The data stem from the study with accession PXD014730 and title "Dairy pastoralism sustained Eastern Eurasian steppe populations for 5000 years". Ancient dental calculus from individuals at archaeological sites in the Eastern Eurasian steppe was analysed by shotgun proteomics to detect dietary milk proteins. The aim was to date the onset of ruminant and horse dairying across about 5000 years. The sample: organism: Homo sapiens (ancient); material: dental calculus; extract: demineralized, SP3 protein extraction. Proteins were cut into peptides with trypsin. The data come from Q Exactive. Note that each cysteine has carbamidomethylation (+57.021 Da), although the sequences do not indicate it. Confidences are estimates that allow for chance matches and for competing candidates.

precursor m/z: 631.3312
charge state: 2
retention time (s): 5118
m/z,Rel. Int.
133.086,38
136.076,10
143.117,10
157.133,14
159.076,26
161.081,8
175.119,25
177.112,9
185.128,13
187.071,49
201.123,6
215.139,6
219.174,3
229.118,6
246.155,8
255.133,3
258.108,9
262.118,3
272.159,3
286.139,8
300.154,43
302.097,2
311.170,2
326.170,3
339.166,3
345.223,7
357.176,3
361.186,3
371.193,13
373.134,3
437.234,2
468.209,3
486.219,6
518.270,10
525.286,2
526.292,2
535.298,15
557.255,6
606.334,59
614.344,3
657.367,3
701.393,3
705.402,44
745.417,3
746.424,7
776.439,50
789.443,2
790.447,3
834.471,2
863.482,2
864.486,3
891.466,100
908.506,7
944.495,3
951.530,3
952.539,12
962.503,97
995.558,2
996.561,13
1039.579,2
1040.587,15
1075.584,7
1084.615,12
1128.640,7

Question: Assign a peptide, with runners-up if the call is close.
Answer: DALADAVAW[Trp->Kynurenin]VAR [0.90]

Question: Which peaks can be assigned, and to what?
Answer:
157.13: internal-AL-CO
159.08: a2
175.12: y1
185.13: internal-AL
187.07: b2
246.16: y2
258.11: internal-ADA
262.12: internal-AW[Trp->Kynurenin]
272.16: a3
286.14: internal-DAV
300.15: b3
345.22: y3
357.18: internal-ADAV
361.19: internal-VAW[Trp->Kynurenin]
371.19: b4
437.23: y8-H2O 2+
468.21: b5-H2O
486.22: b5
518.27: y4-NH3
535.30: y4
557.26: b6
606.33: y5
705.40: y6
776.44: y7
891.47: y8
944.50: y9-H2O
962.50: y9
1075.58: y10

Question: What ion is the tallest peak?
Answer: The peak at m/z 891.466 is assigned to y8, which represents the last 8 residues (DAVAWVAR), charge 1+.

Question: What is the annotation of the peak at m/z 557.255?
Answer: That's b6 at m/z 557.255, in other words the first 6 residues (DALADA), charge 1+.

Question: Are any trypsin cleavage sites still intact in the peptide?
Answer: No missed sites.